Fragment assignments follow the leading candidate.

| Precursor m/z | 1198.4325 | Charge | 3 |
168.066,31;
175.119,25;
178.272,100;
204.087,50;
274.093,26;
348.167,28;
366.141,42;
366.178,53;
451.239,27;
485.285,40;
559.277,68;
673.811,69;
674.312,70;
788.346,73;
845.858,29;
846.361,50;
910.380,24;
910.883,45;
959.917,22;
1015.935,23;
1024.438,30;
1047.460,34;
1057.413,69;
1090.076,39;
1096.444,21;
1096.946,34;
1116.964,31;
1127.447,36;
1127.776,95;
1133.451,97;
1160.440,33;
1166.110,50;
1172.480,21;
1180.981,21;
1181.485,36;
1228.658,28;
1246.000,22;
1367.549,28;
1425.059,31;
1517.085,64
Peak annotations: nothing assigned
Best hit: unassigned
Observed mass: 3592.276 Da

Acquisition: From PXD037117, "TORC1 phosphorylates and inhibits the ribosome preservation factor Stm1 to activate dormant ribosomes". Species in the dataset: Saccharomyces cerevisiae and Homo sapiens. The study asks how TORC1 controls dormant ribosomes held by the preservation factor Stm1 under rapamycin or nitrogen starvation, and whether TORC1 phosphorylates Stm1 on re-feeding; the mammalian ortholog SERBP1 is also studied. The sample: extract: phosphopeptides (Fe(III)-IMAC enrichment). The spectra were recorded on Orbitrap Fusion Lumos.